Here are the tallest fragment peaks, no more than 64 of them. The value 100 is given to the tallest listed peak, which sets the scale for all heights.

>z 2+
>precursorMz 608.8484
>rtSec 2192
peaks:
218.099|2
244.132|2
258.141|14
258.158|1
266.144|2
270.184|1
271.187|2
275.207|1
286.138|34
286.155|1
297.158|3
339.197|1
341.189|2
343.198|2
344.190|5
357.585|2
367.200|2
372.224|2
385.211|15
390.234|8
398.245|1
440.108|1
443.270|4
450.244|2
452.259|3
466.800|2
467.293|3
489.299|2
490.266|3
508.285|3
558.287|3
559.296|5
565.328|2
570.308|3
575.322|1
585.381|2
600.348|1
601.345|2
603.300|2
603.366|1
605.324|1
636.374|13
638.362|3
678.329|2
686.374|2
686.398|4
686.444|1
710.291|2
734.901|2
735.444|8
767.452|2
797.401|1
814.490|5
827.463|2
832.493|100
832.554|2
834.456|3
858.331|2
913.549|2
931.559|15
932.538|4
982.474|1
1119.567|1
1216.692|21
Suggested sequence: DGLVPVFVDKK (prob. 99%)
Modifications: none
Mass error: -3.3 ppm
Matched intensity: 72%
Bonds covered: 7 of 10
From protein: Zinc-dependent metalloprotease, MMP subfamily 2 (CCNA_03467, A0A0H3CF07)
Position in protein: 47-57
Species: Caulobacter vibrioides
Precursor neutral mass: 1215.682 Da
Peak annotations: 258.141: a3; 275.207: y2; 286.138: b3; 343.198: VDK internal; 367.200: b4-18; 372.224: y3-18; 385.211: b4; 390.234: y3; 489.299: y4; 490.266: FVDK internal; 600.348: prec-17^2+; 636.374: y5; 735.444: y6; 814.490: y7-18; 827.463: b8; 832.493: y7; 913.549: y8-18; 931.559: y8; 1216.692: prec

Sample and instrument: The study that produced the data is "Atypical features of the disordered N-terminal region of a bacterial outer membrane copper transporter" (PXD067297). Sample species: Caulobacter vibrioides NA1000. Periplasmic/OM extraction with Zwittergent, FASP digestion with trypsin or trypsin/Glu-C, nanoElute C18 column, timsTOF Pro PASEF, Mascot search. Sample details: strain: NA1000; medium: PYE. The proteins underwent trypsin digestion. Note that the instrument was timsTOF Pro.